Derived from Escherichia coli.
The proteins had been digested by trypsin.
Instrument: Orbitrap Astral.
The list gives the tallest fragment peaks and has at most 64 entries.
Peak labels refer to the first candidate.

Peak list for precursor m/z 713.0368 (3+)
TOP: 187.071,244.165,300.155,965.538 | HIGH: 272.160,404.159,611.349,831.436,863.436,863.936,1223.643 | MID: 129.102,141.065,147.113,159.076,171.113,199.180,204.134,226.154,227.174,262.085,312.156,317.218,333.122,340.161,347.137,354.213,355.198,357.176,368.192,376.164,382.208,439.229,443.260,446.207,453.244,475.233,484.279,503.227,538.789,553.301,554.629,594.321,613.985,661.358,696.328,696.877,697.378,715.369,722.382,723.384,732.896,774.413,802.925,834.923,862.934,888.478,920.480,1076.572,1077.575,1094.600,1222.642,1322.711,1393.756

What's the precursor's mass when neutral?
2136.089 Da, calculated as (m/z − 1.00728) × 3.

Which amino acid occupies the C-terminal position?
Residue: lysine (K).

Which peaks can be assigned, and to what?
147.113 (y1) | 244.165 (y2) | 443.260 (y4) | 611.349 (y6) | 965.538 (y9) | 1222.642 (y11) | 661.358 (y12^2) | 696.877 (y13^2) | 862.934 (y17^2) | 187.071 (b2) | 300.155 (b3) | 129.102 (y1-H2O) | 226.154 (y2-H2O) | 354.213 (y3-H2O) | 355.198 (y3-NH3) | 594.321 (y6-NH3) | 1076.572 (y10-NH3) | 538.789 (y10-NH3^2) | 723.384 (y14-H2O^2) | 159.076 (a2) | 272.160 (a3) | 171.113 (internal LG) | 199.180 (internal IL-CO) | 227.174 (internal IL) | 262.085 (internal GGM(+15.99)) | 333.122 (internal GGM(+15.99)A) | 347.137 (internal GM(+15.99)AA) | 357.176 (internal VEQ) | 368.192 (internal PAAQ)

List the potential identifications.
GEILGGM(+15.99)AAVEQPEKPAAQPK
Est. probability: 99%
Other candidates: none close